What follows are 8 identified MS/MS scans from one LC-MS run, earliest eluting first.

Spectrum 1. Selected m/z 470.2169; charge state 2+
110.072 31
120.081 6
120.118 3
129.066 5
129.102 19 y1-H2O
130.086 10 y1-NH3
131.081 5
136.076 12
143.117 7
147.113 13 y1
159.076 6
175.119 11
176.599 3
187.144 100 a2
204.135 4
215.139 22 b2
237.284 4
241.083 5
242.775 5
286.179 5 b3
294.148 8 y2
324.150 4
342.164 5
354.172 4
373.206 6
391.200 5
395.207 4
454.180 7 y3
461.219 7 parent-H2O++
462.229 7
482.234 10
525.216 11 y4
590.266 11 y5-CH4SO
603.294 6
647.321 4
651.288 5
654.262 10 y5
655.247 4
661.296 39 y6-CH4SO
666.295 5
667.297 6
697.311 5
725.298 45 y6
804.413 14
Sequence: TLAEAC[Carbamidomethyl]M[Oxidation]K, almost certain, 99%
Mods: carbamidomethylation on C6 and oxidation on M7 | Intensity explained: 60% | Backbone bonds with an ion: 6 of 7 | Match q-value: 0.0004

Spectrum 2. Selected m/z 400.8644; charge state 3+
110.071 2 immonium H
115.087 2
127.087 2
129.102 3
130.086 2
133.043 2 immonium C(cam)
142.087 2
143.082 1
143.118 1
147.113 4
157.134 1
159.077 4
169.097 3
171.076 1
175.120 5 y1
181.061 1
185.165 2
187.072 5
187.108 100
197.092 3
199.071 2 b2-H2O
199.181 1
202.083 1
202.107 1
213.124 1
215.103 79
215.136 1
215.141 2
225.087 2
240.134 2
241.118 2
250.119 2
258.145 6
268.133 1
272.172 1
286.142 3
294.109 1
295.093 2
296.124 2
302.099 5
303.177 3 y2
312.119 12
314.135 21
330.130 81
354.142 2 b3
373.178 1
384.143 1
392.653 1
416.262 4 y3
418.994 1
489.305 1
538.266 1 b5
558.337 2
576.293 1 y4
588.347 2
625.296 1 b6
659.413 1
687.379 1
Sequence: TDHLASC[Carbamidomethyl]LQR, highly likely, 90%
Mods: carbamidomethylation on C7 | Intensity explained: 6% | Backbone bonds with an ion: 6 of 9 | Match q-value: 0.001

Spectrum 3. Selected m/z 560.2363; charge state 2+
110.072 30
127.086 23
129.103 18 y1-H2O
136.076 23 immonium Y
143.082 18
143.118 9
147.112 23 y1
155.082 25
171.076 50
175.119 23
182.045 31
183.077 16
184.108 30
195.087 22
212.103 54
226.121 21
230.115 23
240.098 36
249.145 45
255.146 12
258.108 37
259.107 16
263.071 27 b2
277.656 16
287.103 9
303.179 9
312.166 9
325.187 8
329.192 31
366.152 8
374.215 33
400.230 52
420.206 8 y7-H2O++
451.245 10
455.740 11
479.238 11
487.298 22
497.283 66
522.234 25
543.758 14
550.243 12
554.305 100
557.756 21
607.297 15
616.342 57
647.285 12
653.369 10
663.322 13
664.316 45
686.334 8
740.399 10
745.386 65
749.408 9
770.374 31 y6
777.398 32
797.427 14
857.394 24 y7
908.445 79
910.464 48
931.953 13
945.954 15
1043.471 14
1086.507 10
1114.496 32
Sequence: DM[Oxidation]SPYEAYK, highly likely, 90%
Mods: oxidation on M2 | Intensity explained: 9% | Backbone bonds with an ion: 3 of 8 | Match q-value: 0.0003

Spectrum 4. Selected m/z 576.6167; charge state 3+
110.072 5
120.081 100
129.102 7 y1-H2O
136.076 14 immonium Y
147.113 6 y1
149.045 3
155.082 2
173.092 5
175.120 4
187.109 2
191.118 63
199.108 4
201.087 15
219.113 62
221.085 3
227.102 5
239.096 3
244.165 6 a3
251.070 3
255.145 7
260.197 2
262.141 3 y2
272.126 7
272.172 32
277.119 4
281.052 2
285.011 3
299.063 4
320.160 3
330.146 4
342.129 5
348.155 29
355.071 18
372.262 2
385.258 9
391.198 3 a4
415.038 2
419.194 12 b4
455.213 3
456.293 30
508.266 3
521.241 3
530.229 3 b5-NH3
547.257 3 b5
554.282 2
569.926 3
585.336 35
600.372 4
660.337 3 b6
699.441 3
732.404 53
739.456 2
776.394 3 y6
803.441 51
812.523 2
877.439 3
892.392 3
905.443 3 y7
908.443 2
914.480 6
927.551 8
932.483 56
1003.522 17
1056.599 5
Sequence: VTAM[Oxidation]QLYEC[Carbamidomethyl]QLIDK, highly likely, 90%
Mods: oxidation on M4 and carbamidomethylation on C9 | Intensity explained: 8% | Backbone bonds with an ion: 7 of 13 | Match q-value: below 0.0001

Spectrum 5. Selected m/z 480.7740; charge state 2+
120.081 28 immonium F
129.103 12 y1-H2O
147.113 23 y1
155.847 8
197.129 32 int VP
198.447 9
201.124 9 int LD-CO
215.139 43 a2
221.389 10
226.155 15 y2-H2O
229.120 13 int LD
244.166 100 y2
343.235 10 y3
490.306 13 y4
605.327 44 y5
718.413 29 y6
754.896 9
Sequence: ELLDFVPK, almost certain, 99%
Mods: none | Intensity explained: 91% | Backbone bonds with an ion: 6 of 7 | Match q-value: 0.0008

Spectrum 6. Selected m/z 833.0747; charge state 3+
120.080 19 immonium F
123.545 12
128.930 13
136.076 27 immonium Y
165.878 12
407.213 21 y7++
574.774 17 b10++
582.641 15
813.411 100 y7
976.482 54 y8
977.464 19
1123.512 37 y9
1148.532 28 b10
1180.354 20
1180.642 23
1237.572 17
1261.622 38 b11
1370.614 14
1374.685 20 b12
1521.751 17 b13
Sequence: GFIDLHSYSQLLM[Oxidation]YPYGYSVK, highly likely, 90%
Mods: oxidation on M13 | Intensity explained: 72% | Backbone bonds with an ion: 5 of 20 | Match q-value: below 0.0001

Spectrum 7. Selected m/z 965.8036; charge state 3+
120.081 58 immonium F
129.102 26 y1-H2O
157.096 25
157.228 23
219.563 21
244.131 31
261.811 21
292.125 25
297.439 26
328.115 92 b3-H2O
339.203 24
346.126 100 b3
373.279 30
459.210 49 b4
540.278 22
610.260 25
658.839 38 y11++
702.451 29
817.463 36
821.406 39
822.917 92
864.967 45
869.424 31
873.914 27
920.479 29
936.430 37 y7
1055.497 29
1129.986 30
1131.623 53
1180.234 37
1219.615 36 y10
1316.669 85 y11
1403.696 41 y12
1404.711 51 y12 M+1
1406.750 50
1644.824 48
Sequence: DTEIFYQFTSFLSPGIIYHC[Carbamidomethyl]DLTK, highly likely, 90%
Mods: carbamidomethylation on C20 | Intensity explained: 42% | Backbone bonds with an ion: 6 of 23 | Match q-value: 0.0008

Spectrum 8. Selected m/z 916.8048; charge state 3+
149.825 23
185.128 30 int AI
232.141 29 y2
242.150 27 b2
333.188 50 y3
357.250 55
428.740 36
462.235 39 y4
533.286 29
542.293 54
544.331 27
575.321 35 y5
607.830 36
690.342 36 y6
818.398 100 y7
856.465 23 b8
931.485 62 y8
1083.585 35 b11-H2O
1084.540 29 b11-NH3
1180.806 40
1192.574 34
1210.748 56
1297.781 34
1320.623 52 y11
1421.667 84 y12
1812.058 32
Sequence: QITASELLSSAIITEEMLQDLETGR, highly likely, 90%
Mods: none | Intensity explained: 58% | Backbone bonds with an ion: 11 of 24 | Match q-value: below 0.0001

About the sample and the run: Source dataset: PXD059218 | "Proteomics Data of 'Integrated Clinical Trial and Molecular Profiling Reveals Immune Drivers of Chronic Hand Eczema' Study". The analysed material came from Homo sapiens. Conditions of this sample: material: skin. Peptides were produced with trypsin as the protease. Instrument and fragmentation method: Orbitrap Exploris 480, HCD.